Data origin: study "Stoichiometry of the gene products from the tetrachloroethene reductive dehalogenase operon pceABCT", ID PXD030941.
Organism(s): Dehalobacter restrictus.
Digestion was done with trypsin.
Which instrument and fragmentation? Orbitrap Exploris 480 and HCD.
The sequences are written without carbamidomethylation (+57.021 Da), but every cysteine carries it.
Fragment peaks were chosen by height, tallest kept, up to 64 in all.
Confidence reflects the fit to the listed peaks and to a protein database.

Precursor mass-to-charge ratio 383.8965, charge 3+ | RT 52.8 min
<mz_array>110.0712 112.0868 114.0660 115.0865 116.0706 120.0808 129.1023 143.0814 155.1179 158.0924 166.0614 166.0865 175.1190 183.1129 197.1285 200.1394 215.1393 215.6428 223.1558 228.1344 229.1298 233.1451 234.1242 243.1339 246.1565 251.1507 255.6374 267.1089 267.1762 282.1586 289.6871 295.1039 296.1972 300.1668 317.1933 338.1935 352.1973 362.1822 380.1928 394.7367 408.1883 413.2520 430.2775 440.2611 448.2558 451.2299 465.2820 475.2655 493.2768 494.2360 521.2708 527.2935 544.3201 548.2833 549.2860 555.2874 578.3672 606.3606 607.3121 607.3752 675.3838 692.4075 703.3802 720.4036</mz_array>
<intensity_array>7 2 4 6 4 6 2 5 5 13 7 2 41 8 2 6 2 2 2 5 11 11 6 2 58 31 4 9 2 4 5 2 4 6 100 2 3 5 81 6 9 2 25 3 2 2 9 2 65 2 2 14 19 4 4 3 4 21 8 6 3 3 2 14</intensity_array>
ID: IHEILNIAAR
Confidence: 99%
PTMs: none
Formula: C51H88N16O14
Matched intensity: 81%
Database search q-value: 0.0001
Organism: Dehalobacter restrictus
Neutral mass: 1148.668 Da
Order not shown by the fragments: I1-H2
Annotated peaks: 110.0712 is immonium H | 112.0868 is immonium R-NH3 | 115.0865 is int. AA-CO | 143.0814 is int. AA | 158.0924 is y1-NH3 | 175.1190 is y1 | 200.1394 is int. LN-CO | 215.1393 is int. EI-CO | 215.6428 is y4²⁺ | 223.1558 is a2 | 228.1344 is int. LN | 229.1298 is y2-NH3 | 243.1339 is int. EI | 246.1565 is y2 | 251.1507 is b2 | 267.1089 is int. HE | 300.1668 is y3-NH3 | 317.1933 is y3 | 352.1973 is a3 | 362.1822 is b3-H2O | 380.1928 is b3 | 413.2520 is y4-NH3 | 430.2775 is y4 | 465.2820 is a4 | 475.2655 is b4-H2O | 493.2768 is b4 | 527.2935 is y5-NH3 | 544.3201 is y5 | 578.3672 is a5 | 606.3606 is b5 | 692.4075 is a6 | 703.3802 is b6-NH3 | 720.4036 is b6